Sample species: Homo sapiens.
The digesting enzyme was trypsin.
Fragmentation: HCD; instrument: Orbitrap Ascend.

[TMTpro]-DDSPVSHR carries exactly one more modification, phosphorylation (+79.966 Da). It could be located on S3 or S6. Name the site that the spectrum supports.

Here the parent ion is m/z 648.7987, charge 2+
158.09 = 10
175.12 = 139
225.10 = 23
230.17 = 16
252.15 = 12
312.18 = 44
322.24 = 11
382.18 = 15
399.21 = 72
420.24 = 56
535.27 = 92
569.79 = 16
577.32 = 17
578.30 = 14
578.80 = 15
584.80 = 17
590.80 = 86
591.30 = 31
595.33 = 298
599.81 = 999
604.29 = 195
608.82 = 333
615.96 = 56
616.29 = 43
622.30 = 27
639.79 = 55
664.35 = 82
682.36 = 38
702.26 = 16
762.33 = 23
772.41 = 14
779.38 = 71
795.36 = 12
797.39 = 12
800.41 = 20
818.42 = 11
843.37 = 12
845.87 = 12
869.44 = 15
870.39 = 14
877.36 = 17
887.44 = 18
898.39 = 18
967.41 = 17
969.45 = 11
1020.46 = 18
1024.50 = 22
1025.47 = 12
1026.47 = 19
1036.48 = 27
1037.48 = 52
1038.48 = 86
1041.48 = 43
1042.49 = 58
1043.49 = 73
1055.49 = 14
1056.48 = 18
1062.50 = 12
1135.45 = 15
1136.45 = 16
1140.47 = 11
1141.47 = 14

The modification lies on S3, hence [TMTpro]-DDS[Phospho]PVSHR. Judged by y3 at 399.21, y5 at 595.33 and b5 at 898.39, the fit is to S3 and not to S6.

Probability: 0.99
Annotated peaks:
  158.09 y1-17
  175.12 y1
  225.10 int SH
  312.18 y2
  382.18 y3-17
  399.21 y3
  420.24 b1
  535.27 b2
  577.32 y5-18
  578.30 y5-17
  595.33 y5
  599.81 parent-98^2+
  604.29 b3-98
  639.79 parent-18^2+
  664.35 y6-98
  702.26 b3
  762.33 y6
  779.38 y7-98
  800.41 b5-98
  870.39 a5
  877.36 y7
  887.44 b6-98
  898.39 b5
  967.41 b6-18
  1024.50 b7-98